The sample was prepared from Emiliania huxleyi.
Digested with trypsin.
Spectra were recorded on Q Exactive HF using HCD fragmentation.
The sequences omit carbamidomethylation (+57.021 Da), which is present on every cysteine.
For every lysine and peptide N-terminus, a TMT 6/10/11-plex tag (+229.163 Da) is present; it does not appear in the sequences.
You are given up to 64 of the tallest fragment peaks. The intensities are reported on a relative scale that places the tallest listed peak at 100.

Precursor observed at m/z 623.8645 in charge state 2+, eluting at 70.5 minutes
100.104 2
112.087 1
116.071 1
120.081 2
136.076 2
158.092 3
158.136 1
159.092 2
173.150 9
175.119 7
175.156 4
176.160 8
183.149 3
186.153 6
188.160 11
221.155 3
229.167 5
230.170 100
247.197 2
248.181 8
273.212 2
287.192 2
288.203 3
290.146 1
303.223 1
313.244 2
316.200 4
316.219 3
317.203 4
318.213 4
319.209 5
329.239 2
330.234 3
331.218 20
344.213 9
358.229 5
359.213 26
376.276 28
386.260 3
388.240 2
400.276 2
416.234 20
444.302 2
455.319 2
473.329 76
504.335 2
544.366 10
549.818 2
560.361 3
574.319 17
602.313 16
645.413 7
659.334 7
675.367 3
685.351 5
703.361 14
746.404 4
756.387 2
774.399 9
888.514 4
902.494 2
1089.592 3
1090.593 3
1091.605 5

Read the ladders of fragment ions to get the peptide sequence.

With m/z 623.8645 and charge 2+, the precursor has a neutral mass of 1245.714 Da.

For the y series, read from the C-terminus and start from water plus a proton (19.018):
y1 376.276: +357.258 = K(+229.16)
y2 473.329: +97.053 = P
y3 544.366: +71.037 = A
y4 645.413: +101.047 = T
y6 888.514: +243.101 = a gap that could be D + Q, or E + N, or G + W
Whole peptide (MH+) minus the last y ion: 358.21 = E with the terminal +229.16

From the N-terminus, the b series, with one proton (1.007) as its origin:
b1 359.213: +358.206 = E with the terminal +229.16
b2 416.234: +57.021 = G
b3 602.313: +186.079 = W
b4 703.361: +101.048 = T
b5 774.399: +71.038 = A
Mass difference, last b ion to MH+ minus H2O: 454.31 = a gap that could be K(+229.16) + P

EGWTAPK is the matched peptide, and its calculated mass is 1245.712 Da.

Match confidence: 0.99
Fragment matches: imm W = 159.092 | whole tag = 230.170 | a1 = 331.218 | b1 = 359.213 | y1 = 376.276 | a2 = 388.240 | b2 = 416.234 | y2-H2O = 455.319 | y2 = 473.329 | y3 = 544.366 | a3 = 574.319 | b3 = 602.313 | y4 = 645.413 | a4 = 675.367 | b4-H2O = 685.351 | b4 = 703.361 | a5 = 746.404 | b5-H2O = 756.387 | b5 = 774.399 | y6 = 888.514